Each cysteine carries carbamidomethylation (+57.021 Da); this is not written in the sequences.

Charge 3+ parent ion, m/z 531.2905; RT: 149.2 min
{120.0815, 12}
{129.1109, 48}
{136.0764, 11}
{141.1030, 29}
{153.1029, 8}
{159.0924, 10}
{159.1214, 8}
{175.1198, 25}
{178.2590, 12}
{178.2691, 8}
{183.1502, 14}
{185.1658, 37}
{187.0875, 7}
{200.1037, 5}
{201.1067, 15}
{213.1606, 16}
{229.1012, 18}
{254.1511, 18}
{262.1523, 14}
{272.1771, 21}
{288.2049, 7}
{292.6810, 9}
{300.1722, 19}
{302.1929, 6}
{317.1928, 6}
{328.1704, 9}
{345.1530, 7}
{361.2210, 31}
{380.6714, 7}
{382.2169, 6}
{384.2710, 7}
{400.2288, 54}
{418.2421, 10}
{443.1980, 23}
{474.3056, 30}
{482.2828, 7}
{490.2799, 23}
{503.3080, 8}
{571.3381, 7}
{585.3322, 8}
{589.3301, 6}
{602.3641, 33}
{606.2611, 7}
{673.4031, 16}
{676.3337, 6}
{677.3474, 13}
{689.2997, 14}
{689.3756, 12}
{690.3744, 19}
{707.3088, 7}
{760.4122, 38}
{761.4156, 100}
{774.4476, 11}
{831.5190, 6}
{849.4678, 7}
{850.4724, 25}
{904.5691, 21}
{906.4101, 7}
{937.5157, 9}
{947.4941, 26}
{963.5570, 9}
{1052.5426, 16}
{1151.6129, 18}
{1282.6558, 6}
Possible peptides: {"IVPMVDYTAQLVSR": 0.99}
Modified residues: none; Chemical formula: C71H118N18O21S; Calculated mass: 1590.8440 Da; Precursor mass error: +3.6 ppm; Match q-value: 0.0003; Species: Rhizobium etli; Measured neutral mass: 1590.850 Da; Order not fixed by the main ion series: I1-V2
Fragment matches:
| m/z | ion |
|---|---|
| 136.0764 | immonium Y |
| 175.1198 | y1 |
| 185.1658 | a2 |
| 213.1606 | b2 |
| 262.1523 | y2 |
| 292.6810 | y5-H2O 2+ |
| 328.1704 | internal-VPM |
| 361.2210 | y3 |
| 443.1980 | internal-PMVD |
| 474.3056 | y4 |
| 585.3322 | y5-NH3 |
| 602.3641 | y5 |
| 606.2611 | internal-PMVDY |
| 673.4031 | y6 |
| 707.3088 | internal-PMVDYT |
| 774.4476 | y7 |
| 937.5157 | y8 |
| 1052.5426 | y9 |
| 1151.6129 | y10 |
| 1282.6558 | y11 |

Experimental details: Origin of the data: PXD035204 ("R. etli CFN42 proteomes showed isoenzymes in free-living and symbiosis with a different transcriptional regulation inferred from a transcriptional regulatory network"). Sample species: Rhizobium etli CFN 42. Digested with trypsin. Fragmentation: HCD; instrument: LTQ.